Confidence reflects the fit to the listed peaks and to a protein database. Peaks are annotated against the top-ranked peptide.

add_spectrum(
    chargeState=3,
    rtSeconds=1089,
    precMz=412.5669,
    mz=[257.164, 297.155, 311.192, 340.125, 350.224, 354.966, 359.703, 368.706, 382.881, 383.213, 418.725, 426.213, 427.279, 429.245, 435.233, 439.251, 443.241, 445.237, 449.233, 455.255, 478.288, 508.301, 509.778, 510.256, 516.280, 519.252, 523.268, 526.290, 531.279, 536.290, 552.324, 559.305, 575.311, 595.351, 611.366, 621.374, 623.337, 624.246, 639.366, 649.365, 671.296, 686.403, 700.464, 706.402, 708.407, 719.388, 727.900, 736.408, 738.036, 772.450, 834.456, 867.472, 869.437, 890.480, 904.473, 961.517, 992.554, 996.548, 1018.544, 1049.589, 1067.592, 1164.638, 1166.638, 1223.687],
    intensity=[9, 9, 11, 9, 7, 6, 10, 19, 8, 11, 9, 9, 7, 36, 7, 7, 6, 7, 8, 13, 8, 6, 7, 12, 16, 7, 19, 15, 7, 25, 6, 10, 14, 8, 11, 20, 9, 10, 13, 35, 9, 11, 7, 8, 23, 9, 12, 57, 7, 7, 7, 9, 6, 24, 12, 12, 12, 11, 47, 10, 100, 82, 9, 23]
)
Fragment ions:
* 429.245 = y4
* 516.280 = y5
* 1067.592 = y10
* 1164.638 = y11
* 961.517 = b10
* 992.554 = y9-H2O
* 1049.589 = y10-H2O
* 536.290 = b11-H2O²⁺
ID: APGRPQLSPGQK
ID confidence: strong
Close rivals: n/a
Modified residues: none | Elemental formula: C53H90N18O16 | Precursor error: +0.5 ppm | Explained intensity: 30% | Backbone bonds with an ion: 5 of 11 | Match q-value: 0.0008 | Protein match: Neutrophil cytosol factor 2 (NCF2, P19878) | Protein positions: 325-336 | Organism: Homo sapiens | Neutral mass: 1234.679 Da

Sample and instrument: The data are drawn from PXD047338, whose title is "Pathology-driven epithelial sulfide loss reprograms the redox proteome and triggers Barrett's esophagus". Source species: Homo sapiens. Proteins were cut into peptides with trypsin. The instrument in this experiment was timsTOF Pro 2.